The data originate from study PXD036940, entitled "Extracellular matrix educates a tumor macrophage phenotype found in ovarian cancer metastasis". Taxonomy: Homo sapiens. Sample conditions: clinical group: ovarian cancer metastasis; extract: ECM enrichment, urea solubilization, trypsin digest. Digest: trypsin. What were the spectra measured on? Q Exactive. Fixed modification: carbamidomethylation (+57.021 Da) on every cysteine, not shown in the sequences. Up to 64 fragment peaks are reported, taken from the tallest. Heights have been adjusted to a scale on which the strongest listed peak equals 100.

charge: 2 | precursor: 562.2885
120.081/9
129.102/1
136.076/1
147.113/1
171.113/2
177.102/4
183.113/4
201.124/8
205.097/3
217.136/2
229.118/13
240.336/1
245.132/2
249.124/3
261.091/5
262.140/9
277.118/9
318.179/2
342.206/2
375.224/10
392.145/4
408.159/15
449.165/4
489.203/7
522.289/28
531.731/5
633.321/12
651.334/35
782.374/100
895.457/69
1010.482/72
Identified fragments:
| m/z | ion |
|---|---|
| 147.113 | y1 +K |
| 262.140 | y2 +D |
| 375.224 | y3 +L |
| 522.289 | y4 +F |
| 651.334 | y5 +E |
| 782.374 | y6 +M |
| 895.457 | y7 +I |
| 1010.482 | y8 +D |
| 229.118 | b2 +LD |
| 342.206 | b3 +I |
| 129.102 | y1-18 |
| 633.321 | y5-18 |
| 201.124 | a2 |
| 217.136 | internal IM-28 |
| 245.132 | internal IM |
| 249.124 | internal EF-28 |
| 261.091 | internal ME |
| 277.118 | internal EF |
| 408.159 | internal MEF |
| 489.203 | internal DIME |
| 120.081 | imm F |
Plausible peptides:
- LDIMEFLDK (high)
Elemental formula: C51H82N10O16S
Calculated monoisotopic mass: 1122.5631 Da
Error: -0.6 ppm
Bonds covered: 8 of 8
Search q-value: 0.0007
Protein: [Pyruvate dehydrogenase (acetyl-transferring)] kinase isozyme 2, mitochondrial (PDK2, Q15119)
Protein's organism: Homo sapiens
Measured neutral mass: 1122.562 Da
Order not shown by the fragments: none